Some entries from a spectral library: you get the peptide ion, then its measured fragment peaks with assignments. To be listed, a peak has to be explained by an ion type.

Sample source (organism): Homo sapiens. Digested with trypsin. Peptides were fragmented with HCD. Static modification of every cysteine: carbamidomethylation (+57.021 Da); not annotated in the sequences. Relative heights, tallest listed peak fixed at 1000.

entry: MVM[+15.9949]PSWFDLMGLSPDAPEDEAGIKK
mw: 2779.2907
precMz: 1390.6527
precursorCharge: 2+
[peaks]
mz 129.1027 intens 183 <y1-H2O>
mz 159.0919 intens 109 <W immonium>
mz 203.1219 intens 139 <a2>
mz 231.1168 intens 249 <b2>
mz 245.0962 intens 109 <internal M[+15.9949]P>
mz 275.2080 intens 194 <y2>
mz 353.1608 intens 86 <internal PSW-H2O>
mz 371.1725 intens 108 <internal PSW>
mz 378.1523 intens 507 <b3>
mz 445.3137 intens 176 <y4>
mz 516.3514 intens 227 <y5>
mz 518.2443 intens 85 <internal PSWF>
mz 562.2327 intens 72 <b5>
mz 633.2678 intens 487 <internal PSWFD>
mz 645.3936 intens 408 <y6>
mz 684.3193 intens 101 <b6-CH4SO>
mz 730.3072 intens 104 <b6-H2O>
mz 746.3527 intens 136 <internal PSWFDL>
mz 748.3105 intens 110 <b6>
mz 760.4222 intens 110 <y7>
mz 895.3872 intens 95 <b7>
mz 986.5173 intens 715 <y9>
mz 1010.4100 intens 74 <b8>
mz 1057.5542 intens 834 <y10>
mz 1123.5034 intens 156 <b9>
mz 1172.5823 intens 110 <y11>
mz 1202.0852 intens 207 <y22++>
mz 1202.5847 intens 379 <y22++ 13C>
mz 1254.5435 intens 71 <b10>
mz 1269.6351 intens 1000 <y12>
mz 1311.5551 intens 81 <b11>
mz 1338.6587 intens 71 <y13-H2O>
mz 1339.6604 intens 72 <y13-H2O 13C>
mz 1356.6681 intens 829 <y13>
mz 1469.7500 intens 155 <y14>
mz 1470.7537 intens 155 <y14 13C>
mz 1526.7727 intens 640 <y15>
mz 1657.8159 intens 241 <y16>
mz 1658.8174 intens 278 <y16 13C>
mz 1770.8967 intens 134 <y17>
mz 1885.9213 intens 128 <y18>
mz 1886.9264 intens 178 <y18 13C>
mz 2032.9927 intens 120 <y19>
$$$$
Est. probability: 98%

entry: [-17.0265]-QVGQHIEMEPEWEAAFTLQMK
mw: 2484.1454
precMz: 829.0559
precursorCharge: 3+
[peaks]
mz 120.0812 intens 69 <F immonium>
mz 129.1026 intens 56 <y1-H2O>
mz 130.0865 intens 53 <y1-NH3>
mz 147.1130 intens 81 <y1>
mz 159.0920 intens 491 <W immonium>
mz 199.1082 intens 79 <internal EP-CO>
mz 227.1029 intens 268 <internal EP>
mz 242.1499 intens 38 <internal LQ>
mz 278.1537 intens 159 <y2>
mz 288.1341 intens 30 <internal EW-CO>
mz 298.1188 intens 25 <internal EW-H2O>
mz 316.1298 intens 188 <internal EW>
mz 343.1986 intens 28 <internal TLQ>
mz 387.1661 intens 79 <internal WEA>
mz 388.2044 intens 105 <y3-H2O>
mz 389.1847 intens 125 <y3-NH3>
mz 406.2126 intens 171 <y3>
mz 413.1825 intens 193 <internal PEW>
mz 458.2051 intens 25 <internal WEAA>
mz 505.2514 intens 23 <a5>
mz 519.2968 intens 253 <y4>
mz 533.2477 intens 103 <b5>
mz 542.2256 intens 379 <internal EPEW>
mz 604.2977 intens 29 <y10-NH3++>
mz 613.2601 intens 152 <internal PEWEA>
mz 618.3376 intens 36 <a6>
mz 620.3447 intens 325 <y5>
mz 646.3316 intens 140 <b6>
mz 684.2994 intens 61 <internal PEWEAA>
mz 724.3162 intens 48 <b12++>
mz 725.8534 intens 70 <y12++>
mz 749.4026 intens 34 <y6-H2O>
mz 767.4135 intens 578 <y6>
mz 775.3732 intens 232 <b7>
mz 788.8411 intens 53 <b13++>
mz 824.3569 intens 49 <b14++>
mz 838.4506 intens 455 <y7>
mz 891.4832 intens 25 <y8-H2O>
mz 906.4150 intens 223 <b8>
mz 909.4881 intens 468 <y8>
mz 1007.4590 intens 23 <a9>
mz 1020.5153 intens 40 <y9-H2O>
mz 1035.4581 intens 1000 <b9>
mz 1038.5286 intens 208 <y9>
mz 1224.6099 intens 82 <y10>
mz 1243.5481 intens 29 <b11-H2O>
mz 1261.5538 intens 374 <b11>
mz 1447.6373 intens 37 <b12>
$$$$
Est. probability: 99%

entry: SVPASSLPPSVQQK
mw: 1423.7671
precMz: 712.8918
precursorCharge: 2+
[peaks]
mz 101.0713 intens 57 <Q immonium>
mz 129.1022 intens 126 <y1-H2O>
mz 130.0862 intens 57 <y1-NH3>
mz 147.1126 intens 88 <y1>
mz 159.1127 intens 109 <a2>
mz 169.0968 intens 242 <b2-H2O>
mz 187.1074 intens 101 <b2>
mz 238.1183 intens 67 <internal PAS-H2O>
mz 256.1284 intens 179 <internal PAS>
mz 258.1445 intens 47 <y2-NH3>
mz 337.1861 intens 44 <b4-H2O>
mz 343.1601 intens 99 <internal PASS>
mz 456.2455 intens 132 <internal PASSL>
mz 619.8395 intens 161 <y12++>
mz 686.3844 intens 62 <y6>
mz 783.4343 intens 1000 <y7>
mz 896.5177 intens 49 <y8>
mz 983.5461 intens 49 <y9>
mz 1070.5842 intens 91 <y10>
mz 1238.6644 intens 38 <y12>
$$$$
Est. probability: 99%